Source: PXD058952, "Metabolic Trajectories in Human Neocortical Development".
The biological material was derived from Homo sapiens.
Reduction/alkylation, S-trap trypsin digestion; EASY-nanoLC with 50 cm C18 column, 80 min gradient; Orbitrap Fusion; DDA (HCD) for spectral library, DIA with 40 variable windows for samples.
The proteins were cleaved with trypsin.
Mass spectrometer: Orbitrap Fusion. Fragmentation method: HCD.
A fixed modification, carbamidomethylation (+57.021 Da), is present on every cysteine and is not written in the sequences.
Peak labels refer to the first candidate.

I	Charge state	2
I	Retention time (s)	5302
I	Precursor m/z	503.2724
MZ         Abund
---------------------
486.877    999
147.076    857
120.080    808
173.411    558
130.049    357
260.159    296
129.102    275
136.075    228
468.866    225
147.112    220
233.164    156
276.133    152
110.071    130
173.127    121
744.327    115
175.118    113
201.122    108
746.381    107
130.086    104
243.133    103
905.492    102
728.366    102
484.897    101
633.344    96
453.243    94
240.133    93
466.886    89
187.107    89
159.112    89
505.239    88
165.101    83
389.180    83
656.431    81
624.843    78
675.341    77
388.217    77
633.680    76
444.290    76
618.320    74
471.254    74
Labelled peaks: 147.076 is y1+, 120.080 is imm. F, 130.049 is y1-NH3+, 260.159 is y2+, 276.133 is b2+, 746.381 is b8+, 243.133 is y2-NH3+, 728.366 is b8-H2O+, 505.239 is b5+, 675.341 is b7+, 388.217 is y4+, 618.320 is b6+
Call: FQSAAIGALQ
Est. probability: 99%
Modified residues: none; Elemental formula: C45H72N12O14; Calculated monoisotopic mass: 1004.5291 Da; Error: +1.1 ppm; Explained intensity: 40%; Bonds covered: 6 of 9; Observed mass: 1004.530 Da; Stretches of unproven order: F1-Q2, S3-A5